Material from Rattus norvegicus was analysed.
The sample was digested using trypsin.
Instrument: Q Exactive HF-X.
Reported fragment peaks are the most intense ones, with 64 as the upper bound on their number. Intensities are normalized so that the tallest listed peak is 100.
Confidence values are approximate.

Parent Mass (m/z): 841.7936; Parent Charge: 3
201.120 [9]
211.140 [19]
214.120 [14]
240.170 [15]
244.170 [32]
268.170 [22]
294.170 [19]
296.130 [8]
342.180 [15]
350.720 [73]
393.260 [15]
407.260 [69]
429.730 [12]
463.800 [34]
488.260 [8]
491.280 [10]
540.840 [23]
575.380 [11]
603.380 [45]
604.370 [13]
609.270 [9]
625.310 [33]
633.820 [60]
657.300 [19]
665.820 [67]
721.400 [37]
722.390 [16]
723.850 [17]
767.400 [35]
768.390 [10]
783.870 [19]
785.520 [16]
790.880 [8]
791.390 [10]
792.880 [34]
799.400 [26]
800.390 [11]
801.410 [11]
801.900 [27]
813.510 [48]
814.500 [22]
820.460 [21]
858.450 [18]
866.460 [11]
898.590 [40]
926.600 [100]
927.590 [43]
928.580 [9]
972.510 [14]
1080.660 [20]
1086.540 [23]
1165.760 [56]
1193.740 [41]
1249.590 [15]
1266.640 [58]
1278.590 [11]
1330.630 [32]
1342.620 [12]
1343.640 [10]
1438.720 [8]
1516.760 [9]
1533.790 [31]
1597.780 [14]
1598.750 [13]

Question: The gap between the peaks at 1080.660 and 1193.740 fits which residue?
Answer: Measured gap 113.080 versus residue mass 113.084: a match to leucine or isoleucine (L/I).

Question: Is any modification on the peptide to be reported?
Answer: Yes - oxidation on M13.

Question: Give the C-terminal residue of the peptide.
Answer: That is arginine (R).

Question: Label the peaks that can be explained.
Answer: {"294.170": "b2", "350.720": "b6^2+", "407.260": "b7^2+", "429.730": "y7^2+", "463.800": "b8^2+", "540.840": "b10^2+", "575.380": "a5", "603.380": "b5", "633.820": "y11-64^2+", "657.300": "y11-17^2+", "665.820": "y11^2+", "721.400": "y6", "767.400": "y14-64^2+", "785.520": "a7", "790.880": "y14-17^2+", "799.400": "y14^2+", "813.510": "b7", "820.460": "p-64^3+", "858.450": "y7", "926.600": "b8", "972.510": "y8", "1080.660": "b10", "1086.540": "y9", "1165.760": "a11", "1193.740": "b11", "1266.640": "y11-64", "1330.630": "y11", "1533.790": "y14-64", "1597.780": "y14"}

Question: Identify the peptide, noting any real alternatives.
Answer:
1) HRIPVPILPGLPM[+15.9949]NNHGNYIVR, strong, 90%

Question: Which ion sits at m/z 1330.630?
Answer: The peak at m/z 1330.630 belongs to y11, i.e. the last 11 residues (PMNNHGNYIVR), charge 1+.

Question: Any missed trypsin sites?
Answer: Count: 1. Location: after R2.

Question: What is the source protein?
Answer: Electron transfer flavoprotein-ubiquinone oxidoreductase, mitochondrial (Etfdh, Q6UPE1), residues 153 to 174.

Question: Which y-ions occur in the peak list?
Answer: y6, y7, y8, y9, y11 and y14.